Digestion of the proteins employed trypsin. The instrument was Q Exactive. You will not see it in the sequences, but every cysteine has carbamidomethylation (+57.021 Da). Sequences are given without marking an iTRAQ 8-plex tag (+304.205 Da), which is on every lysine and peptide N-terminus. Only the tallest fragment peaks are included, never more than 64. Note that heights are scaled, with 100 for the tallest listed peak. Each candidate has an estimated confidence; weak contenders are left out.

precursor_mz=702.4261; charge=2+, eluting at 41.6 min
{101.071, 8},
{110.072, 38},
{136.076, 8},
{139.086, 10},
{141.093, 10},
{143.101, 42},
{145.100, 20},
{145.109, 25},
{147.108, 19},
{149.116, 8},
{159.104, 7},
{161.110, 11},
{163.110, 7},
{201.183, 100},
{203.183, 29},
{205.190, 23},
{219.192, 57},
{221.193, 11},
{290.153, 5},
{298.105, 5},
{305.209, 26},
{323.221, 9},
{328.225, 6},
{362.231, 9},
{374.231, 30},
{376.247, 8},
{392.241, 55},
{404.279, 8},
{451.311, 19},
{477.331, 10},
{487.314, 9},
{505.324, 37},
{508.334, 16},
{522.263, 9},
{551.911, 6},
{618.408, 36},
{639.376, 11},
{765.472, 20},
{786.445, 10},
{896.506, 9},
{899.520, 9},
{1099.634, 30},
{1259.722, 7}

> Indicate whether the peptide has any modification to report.
None to report.

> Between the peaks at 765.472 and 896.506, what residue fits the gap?
Gap: 131.034 | Match: methionine (M) | Residue mass: 131.040

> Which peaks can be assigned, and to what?
451.31  y1 +K
508.33  y2 +G
639.38  y3 +M
786.45  y4 +F
899.52  y5 +L
392.24  b1 +S
505.32  b2 +I
618.41  b3 +L
765.47  b4 +F
896.51  b5 +M
487.31  b2-H2O
477.33  a2
305.21  tag ion

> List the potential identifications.
SILFMGK
Confidence: 0.99

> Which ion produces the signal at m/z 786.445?
Peak at m/z 786.445, assigned y4: the last 4 residues (FMGK), charge 1+.